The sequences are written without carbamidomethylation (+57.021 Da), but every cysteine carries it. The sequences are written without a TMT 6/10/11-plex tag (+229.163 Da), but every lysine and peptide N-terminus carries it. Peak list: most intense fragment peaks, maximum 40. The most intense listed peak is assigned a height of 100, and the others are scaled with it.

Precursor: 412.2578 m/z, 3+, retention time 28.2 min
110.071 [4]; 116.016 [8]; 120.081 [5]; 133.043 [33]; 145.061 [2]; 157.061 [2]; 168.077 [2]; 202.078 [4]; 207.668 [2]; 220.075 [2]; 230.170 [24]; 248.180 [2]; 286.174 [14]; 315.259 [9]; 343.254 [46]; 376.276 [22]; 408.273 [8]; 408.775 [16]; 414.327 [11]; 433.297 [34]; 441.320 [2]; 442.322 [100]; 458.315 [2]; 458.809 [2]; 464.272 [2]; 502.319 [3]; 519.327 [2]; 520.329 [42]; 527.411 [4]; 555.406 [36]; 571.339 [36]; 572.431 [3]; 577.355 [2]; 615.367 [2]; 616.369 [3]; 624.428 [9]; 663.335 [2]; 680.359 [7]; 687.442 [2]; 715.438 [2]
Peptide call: LVLCSGK [0.99]
Formula: C49[13C]8H101N11[15N]2O14S
Calculated mass: 1233.7521 Da
Error: -0.4 ppm
Share of listed intensity explained: 74%
Cleavages seen: 6 of 6
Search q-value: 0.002
Measured neutral mass: 1233.752 Da
Stretches of unproven order: none
Fragment annotation: 442.322 [b2] | 343.254 [b1] | 520.329 [y3] | 555.406 [b3] | 433.297 [y2] | 133.043 [C(cam) immonium] | 230.170 [tag ion] | 376.276 [y1] | 414.327 [a2] | 315.259 [a1] | 680.359 [y4] | 527.411 [a3] | 502.319 [y3-H2O] | 715.438 [b4] | 145.061 [int(SG)] | 663.335 [y4-NH3] | 687.442 [a4]

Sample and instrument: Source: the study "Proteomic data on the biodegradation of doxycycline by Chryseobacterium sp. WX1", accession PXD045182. The sample was sourced from Chryseobacterium sp. P567. Sample conditions: strain: WX1; material: cells; time: 24 h; medium: doxycycline degradation medium. Proteins were proteolysed with trypsin. For these measurements the instrument was Orbitrap Exploris 480 and fragmentation was done by HCD.